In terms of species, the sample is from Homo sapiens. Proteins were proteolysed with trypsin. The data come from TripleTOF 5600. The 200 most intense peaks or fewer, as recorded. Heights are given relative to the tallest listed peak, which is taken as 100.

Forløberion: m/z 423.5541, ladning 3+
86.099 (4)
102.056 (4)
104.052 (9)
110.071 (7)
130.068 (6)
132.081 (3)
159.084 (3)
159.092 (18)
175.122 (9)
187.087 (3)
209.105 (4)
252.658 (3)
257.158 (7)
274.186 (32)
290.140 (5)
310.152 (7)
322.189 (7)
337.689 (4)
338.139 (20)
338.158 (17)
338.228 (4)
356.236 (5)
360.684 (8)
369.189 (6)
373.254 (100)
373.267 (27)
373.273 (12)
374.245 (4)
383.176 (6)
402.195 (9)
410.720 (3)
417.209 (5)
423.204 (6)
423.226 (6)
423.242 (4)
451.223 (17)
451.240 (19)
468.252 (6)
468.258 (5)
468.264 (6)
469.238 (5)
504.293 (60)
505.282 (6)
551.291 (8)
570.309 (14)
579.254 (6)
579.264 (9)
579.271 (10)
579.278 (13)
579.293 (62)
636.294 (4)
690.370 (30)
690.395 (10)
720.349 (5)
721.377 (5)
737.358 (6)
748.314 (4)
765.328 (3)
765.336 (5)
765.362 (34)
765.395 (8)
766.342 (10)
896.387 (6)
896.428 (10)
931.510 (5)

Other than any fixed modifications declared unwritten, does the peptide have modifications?
Yep: acetylation on the N-terminus.

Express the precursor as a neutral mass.
That works out to 1267.640 Da: (m/z − 1.00728) × 3.

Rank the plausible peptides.
[+42.0106]-SAHLQWMVVR (confidence 0.99)

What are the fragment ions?
a1 (102.056), M immonium (104.052), H immonium (110.071), W immonium (159.092), y1 (175.122), y2-NH3 (257.158), y2 (274.186), a3 (310.152), b3 (338.139), y3 (373.254), b4 (451.223), y4 (504.293), a5 (551.291), y9^2+ (570.309), b5 (579.293), y5 (690.370), b6 (765.362), b7 (896.387), y7 (931.510)

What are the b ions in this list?
b3, b4, b5, b6 and b7.

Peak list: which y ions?
y1, y2, y3, y4, y5, y7 and y9.

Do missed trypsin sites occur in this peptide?
Missed sites: 0.

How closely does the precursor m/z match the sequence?
Calculation gives m/z 423.5571, hence an error of -7.2 ppm.